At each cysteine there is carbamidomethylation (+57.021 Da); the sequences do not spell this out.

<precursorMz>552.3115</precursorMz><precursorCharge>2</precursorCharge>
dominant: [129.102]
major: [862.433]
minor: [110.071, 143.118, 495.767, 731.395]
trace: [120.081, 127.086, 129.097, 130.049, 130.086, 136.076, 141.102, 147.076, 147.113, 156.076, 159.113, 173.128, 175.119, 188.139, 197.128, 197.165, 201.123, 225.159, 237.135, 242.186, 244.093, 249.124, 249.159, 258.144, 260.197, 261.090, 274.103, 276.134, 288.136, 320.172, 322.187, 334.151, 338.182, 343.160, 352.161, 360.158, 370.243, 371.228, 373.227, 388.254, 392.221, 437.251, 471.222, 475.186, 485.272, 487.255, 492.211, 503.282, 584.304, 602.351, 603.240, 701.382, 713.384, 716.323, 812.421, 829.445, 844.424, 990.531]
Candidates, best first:
  LKMEVDQLK, 0.99
Molecular formula: C48H86N12O15S
Theoretical neutral mass: 1102.6056 Da
Precursor error: +2.5 ppm
Share of listed intensity explained: 61%
Bond coverage: 8 of 8
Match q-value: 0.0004
Protein's organism: Bos taurus
Neutral mass: 1102.608 Da
Residues whose order the peaks leave open: none
Matched peaks: 147.113 (y1 +K); 260.197 (y2 +L); 388.254 (y3 +Q); 503.282 (y4 +D); 602.351 (y5 +V); 731.395 (y6 +E); 862.433 (y7 +M); 990.531 (y8 +K); 495.767 (y8 2+); 242.186 (b2 +LK); 373.227 (b3 +M); 844.424 (b7); 129.102 (y1-H2O); 130.086 (y1-NH3); 370.243 (y3-H2O); 371.228 (y3-NH3); 485.272 (y4-H2O); 713.384 (y6-H2O); 487.255 (y8-NH3 2+); 225.159 (b2-NH3); 343.160 (internal VDQ); 360.158 (internal MEV); 475.186 (internal MEVD)

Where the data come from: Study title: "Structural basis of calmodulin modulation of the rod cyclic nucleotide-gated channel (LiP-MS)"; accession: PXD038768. Source organism: Bos taurus. Peptides were generated by digestion with trypsin. Data were collected with HCD fragmentation on Orbitrap Exploris 480.